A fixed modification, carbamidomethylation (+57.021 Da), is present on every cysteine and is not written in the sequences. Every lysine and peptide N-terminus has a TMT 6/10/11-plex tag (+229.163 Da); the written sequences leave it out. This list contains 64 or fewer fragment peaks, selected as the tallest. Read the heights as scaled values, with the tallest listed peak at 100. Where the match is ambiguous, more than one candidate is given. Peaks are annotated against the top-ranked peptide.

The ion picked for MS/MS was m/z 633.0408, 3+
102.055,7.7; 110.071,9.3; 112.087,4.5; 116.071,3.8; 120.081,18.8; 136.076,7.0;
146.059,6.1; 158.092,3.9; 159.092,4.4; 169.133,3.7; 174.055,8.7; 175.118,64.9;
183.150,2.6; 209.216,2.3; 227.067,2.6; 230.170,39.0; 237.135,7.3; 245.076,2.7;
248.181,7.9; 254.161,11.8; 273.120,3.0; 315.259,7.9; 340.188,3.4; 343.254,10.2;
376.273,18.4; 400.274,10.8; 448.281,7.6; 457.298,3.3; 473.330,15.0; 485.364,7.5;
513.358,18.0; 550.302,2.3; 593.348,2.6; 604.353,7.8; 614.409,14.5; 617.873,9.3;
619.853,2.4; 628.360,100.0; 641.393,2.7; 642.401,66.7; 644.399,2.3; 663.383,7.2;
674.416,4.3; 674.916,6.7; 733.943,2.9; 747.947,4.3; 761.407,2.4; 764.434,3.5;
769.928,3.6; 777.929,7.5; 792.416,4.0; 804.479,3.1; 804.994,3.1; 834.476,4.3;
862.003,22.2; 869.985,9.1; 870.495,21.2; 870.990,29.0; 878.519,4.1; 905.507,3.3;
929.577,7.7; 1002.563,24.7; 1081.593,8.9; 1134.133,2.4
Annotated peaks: 175.118 is y1, 550.302 is y4, 663.383 is y5, 792.416 is y6, 905.507 is y7, 1002.563 is y8, 628.360 is y10 2+, 777.929 is y13 2+, 343.254 is b1, 400.274 is b2, 513.358 is b3, 642.401 is b4, 448.281 is b6 2+, 617.873 is b9 2+, 674.416 is b10 2+, 747.947 is b11 2+, 804.479 is b12 2+, 862.003 is b13 2+, 158.092 is y1-NH3, 273.120 is y2-NH3, 619.853 is y10-NH3 2+, 878.519 is b6-NH3, 315.259 is a1, 485.364 is a3, 614.409 is a4, 254.161 is int PR, 340.188 is int IEP, 102.055 is Imm-E, 112.087 is Imm-R-NH3, 120.081 is Imm-F, 230.170 is cleaved tag, 674.916 is b10 2+ isotope
Call: LGIEPRPLELFLDR, 99%
Precursor error: -1.6 ppm
Bonds covered: 12 of 13
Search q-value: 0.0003
Observed mass: 1896.101 Da

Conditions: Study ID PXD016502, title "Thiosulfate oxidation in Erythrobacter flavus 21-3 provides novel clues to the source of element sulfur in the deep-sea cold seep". The origin of the sample is Qipengyuania flava. Cells lysed in 8 M urea with sonication, reduced, alkylated and digested with trypsin; TMT labelled; high-pH reversed-phase fractionation into 18 fractions; nanoLC-MS/MS on a Q Exactive Plus with an EASY-nLC 1000. Sample details: strain: 21-3; genome: CP032228; material: cells; genotype: wild type; medium: 2216E marine broth in artificial seawater. Digestion of the proteins employed trypsin. The mass spectrometer used was Q Exactive Plus, with HCD as the fragmentation method.